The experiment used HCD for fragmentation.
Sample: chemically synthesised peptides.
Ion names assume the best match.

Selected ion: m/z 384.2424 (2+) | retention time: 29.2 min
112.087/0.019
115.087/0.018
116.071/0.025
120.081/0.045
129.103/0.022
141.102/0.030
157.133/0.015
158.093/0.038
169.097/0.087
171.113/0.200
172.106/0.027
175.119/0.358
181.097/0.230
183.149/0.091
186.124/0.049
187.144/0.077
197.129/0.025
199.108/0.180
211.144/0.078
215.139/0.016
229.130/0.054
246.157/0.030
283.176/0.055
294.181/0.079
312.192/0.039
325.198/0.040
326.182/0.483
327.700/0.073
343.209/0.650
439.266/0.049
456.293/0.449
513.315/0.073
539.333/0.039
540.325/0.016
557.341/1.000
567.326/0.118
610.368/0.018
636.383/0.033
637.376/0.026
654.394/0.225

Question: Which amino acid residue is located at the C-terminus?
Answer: Arginine, written R.

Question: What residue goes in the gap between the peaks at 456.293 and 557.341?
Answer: The gap is 101.048, which matches threonine (T), residue mass 101.048.

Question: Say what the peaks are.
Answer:
m/z 175.119: y1 +R
m/z 246.157: y2 +A
m/z 343.209: y3 +P
m/z 456.293: y4 +L
m/z 557.341: y5 +T
m/z 654.394: y6 +P
m/z 327.700: y6++
m/z 211.144: b2 +LP
m/z 312.192: b3 +T
m/z 158.093: y1-NH3
m/z 229.130: y2-NH3
m/z 325.198: y3-H2O
m/z 326.182: y3-NH3
m/z 439.266: y4-NH3
m/z 539.333: y5-H2O
m/z 636.383: y6-H2O
m/z 294.181: b3-H2O
m/z 183.149: a2
m/z 141.102: int(PA-CO)
m/z 169.097: int(PA)
m/z 171.113: int(PT-CO)
m/z 181.097: int(PT-H2O)
m/z 187.144: int(TL-CO)
m/z 197.129: int(TL-H2O)
m/z 199.108: int(PT)
m/z 215.139: int(TL)
m/z 112.087: imm. R-NH3

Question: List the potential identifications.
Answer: LPTLPAR - secure

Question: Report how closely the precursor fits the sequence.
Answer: theoretical_mz=384.2423; error=+0.2 ppm.

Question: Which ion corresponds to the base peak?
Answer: m/z 557.341 corresponds to y5, i.e. the last 5 residues (TLPAR), charge 1+.

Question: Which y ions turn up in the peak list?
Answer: y1, y2, y3, y4, y5 and y6.